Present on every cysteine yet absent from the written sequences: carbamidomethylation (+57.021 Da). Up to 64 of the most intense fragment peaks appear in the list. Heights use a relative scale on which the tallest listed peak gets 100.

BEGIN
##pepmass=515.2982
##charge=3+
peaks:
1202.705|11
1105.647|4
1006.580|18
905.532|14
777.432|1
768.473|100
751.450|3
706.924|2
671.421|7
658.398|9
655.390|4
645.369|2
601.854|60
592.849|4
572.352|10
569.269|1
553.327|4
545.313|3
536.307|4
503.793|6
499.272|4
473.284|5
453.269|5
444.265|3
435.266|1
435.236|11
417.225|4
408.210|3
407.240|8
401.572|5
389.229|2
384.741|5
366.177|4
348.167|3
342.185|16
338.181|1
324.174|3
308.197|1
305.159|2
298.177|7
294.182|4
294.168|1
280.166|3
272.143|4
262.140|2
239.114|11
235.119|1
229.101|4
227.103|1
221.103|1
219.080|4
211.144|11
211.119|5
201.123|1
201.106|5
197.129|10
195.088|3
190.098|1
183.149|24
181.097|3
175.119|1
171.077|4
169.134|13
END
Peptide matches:
* MPLPVTHPVVRNAL (confidence 0.99)
Modifications: none
Formula: C70H118N20O17S
Monoisotopic mass: 1542.8705 Da
Precursor error: +1.5 ppm
Intensity explained: 85%
Bond coverage: 10 of 13
Measured neutral mass: 1542.873 Da
Stretches of unproven order: R11-L14
Fragment matches: 473.284 [y(4)]; 572.352 [y(5)]; 671.421 [y(6)]; 768.473 [y(7)]; 384.741 [y(7) 2+]; 905.532 [y(8)]; 453.269 [y(8) 2+]; 1006.580 [y(9)]; 503.793 [y(9) 2+]; 1105.647 [y(10)]; 553.327 [y(10) 2+]; 1202.705 [y(11)]; 601.854 [y(11) 2+]; 401.572 [y(11) 3+]; 658.398 [y(12) 2+]; 706.924 [y(13) 2+]; 229.101 [b(2)]; 342.185 [b(3)]; 536.307 [b(10) 2+]; 751.450 [y(7)-NH3]; 592.849 [y(11)-H2O 2+]; 324.174 [b(3)-H2O]; 201.106 [a(2)]; 169.134 [internal PV-CO]; 183.149 [internal PL-CO]; 197.129 [internal PV]; 201.123 [internal VT]; 211.119 [internal TH-CO]; 211.144 [internal PL]; 221.103 [internal TH-H2O]; 235.119 [internal HP]; 239.114 [internal TH]; 280.166 [internal PVT-H2O]; 298.177 [internal PVT]; 308.197 [internal PLP]; 338.181 [internal VTH]; 435.236 [internal PVTH]; 645.369 [internal PLPVTH]

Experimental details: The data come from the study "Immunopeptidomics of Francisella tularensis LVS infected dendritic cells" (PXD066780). MHC-II (I-Ab) complexes were immunoprecipitated with Y-3P antibody, acid-eluted and cleaned by SCX and C18 solid-phase extraction. Bacterial pellets were lysed in SDC and digested with Lys-C/trypsin. Nano-LC C18 reversed phase with positive-mode HCD DDA on a Q Exactive. The peptides went into the measurement without being digested by a protease. MS instrument: Q Exactive.